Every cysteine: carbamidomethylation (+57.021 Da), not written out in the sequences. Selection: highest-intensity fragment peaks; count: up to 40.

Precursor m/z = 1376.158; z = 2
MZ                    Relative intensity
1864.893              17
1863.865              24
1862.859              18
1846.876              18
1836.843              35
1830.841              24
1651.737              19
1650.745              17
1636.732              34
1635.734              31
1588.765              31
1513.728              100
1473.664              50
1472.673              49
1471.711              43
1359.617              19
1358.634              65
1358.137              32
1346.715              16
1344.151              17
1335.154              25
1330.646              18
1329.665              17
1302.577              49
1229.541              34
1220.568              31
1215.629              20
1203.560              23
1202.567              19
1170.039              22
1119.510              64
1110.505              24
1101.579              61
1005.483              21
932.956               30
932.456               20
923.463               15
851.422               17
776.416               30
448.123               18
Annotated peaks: 776.42 y8+, 1101.58 y11+, 1215.63 y12+, 1329.67 y13+, 1588.77 y15+, 1830.84 y18+, 1119.51 y21++, 1170.04 y22++, 1220.57 b11+, 1650.75 b14+, 1513.73 y14-H2O+, 1110.51 y21-H2O++, 1202.57 b11-H2O+, 1203.56 b11-NH3+, 1344.15 precursor-CH4SO++, 1651.74 b14+ iso1
What it could be:
1. WLLTPYM(+15.99)GNAGW(+15.99)NNPDISLVDASGK - tentative

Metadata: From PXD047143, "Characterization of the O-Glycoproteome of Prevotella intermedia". The origin of the sample is Prevotella intermedia ATCC 25611 = DSM 20706. The sample: strain: ATCC 25611. Enzyme used for proteolysis: trypsin. Which instrument? Orbitrap Fusion Lumos.